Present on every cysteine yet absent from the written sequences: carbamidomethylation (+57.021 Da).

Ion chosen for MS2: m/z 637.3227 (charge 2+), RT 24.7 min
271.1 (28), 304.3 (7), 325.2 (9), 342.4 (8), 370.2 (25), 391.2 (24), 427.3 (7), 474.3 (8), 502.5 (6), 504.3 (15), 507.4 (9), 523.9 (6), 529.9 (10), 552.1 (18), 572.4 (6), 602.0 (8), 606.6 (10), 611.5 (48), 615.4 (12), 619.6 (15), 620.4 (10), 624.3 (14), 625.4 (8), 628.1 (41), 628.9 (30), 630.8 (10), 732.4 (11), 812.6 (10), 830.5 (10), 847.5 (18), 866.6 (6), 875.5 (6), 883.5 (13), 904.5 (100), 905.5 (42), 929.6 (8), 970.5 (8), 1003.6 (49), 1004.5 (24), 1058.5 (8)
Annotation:
y2 304.3
y3 391.2
y4 504.3
y6 732.4
y7 847.5
y8 904.5
y9 1003.6
y9^2 502.5
y10^2 552.1
b3 271.1
b4 370.2
b5 427.3
b9 883.5
b10 970.5
y5-H2O 615.4
y7-NH3 830.5
b7-NH3 624.3
b9-NH3 866.6
a4 342.4
prec-H2O^2 628.1
y8 isotope 905.5
y9 isotope 1004.5
Top candidate: GNVVGDVELSER, 0.99
Mods: none
Elemental formula: C52H88N16O21
Monoisotopic mass: 1272.6310 Da
Intensity explained: 69%
Cleavages seen: 8 of 11
Source protein: Large ribosomal subunit protein uL4 (rplD, A0AAC9W202)
Organism: Eubacterium limosum
Precursor neutral mass: 1272.631 Da
Order not shown by the fragments: G1-N2, V7-E8, E11-R12

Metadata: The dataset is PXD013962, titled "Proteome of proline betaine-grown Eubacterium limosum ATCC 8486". Sample species: Eubacterium limosum. Recorded for this sample: strain: ATCC 8486; material: cells; medium: defined medium with 50 mM proline betaine; treatment: growth substrate proline betaine. Protein digestion was performed with trypsin. The instrument in this experiment was Orbitrap Fusion. Fragment tolerance: 0.5 m/z.